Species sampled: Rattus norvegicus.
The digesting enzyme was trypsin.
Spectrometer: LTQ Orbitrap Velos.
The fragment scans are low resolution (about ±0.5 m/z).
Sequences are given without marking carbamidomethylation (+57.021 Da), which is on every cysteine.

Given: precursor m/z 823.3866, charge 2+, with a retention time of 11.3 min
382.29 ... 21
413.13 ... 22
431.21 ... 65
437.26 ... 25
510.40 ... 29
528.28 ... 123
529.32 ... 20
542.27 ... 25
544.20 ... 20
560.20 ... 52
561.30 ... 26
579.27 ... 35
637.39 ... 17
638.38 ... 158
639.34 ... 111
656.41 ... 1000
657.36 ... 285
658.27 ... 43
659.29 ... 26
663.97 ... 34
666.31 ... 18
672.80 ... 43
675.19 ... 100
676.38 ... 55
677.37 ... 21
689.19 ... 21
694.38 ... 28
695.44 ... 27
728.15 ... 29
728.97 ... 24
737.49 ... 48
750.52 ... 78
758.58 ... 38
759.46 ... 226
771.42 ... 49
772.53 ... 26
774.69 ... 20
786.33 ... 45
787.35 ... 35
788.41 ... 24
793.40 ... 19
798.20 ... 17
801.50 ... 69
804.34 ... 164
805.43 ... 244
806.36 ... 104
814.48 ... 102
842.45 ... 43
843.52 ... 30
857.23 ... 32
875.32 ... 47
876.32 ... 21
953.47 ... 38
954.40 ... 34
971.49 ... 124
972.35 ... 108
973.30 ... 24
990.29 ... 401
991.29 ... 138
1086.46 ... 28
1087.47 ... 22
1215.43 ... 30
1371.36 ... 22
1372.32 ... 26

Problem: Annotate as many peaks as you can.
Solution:
mz,ion
656.41,y_5
771.42,y_6
842.45,y_7
971.49,y_8
1086.46,y_9
672.80,y_11++
737.49,y_12++
560.20,b_5
675.19,b_6
804.34,b_7
875.32,b_8
990.29,b_9
1215.43,b_11
638.38,y_5-H2O
953.47,y_8-H2O
413.13,b_4-H2O
786.33,b_7-H2O
857.23,b_8-H2O
814.48,p-H2O++
657.36,y_5 isotope
676.38,b_6 isotope
772.53,y_6 isotope
843.52,y_7 isotope
876.32,b_8 isotope
991.29,b_9 isotope

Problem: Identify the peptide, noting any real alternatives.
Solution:
1. TAEEEDEADPKRQK | 99%

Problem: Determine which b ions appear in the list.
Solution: b5, b6, b7, b8, b9 and b11.

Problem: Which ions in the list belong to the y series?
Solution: y5, y6, y7, y8, y9, y11 and y12.

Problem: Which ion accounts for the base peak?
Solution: At m/z 656.41 the ion is y_5, which denotes the last 5 residues (PKRQK), charge 1+.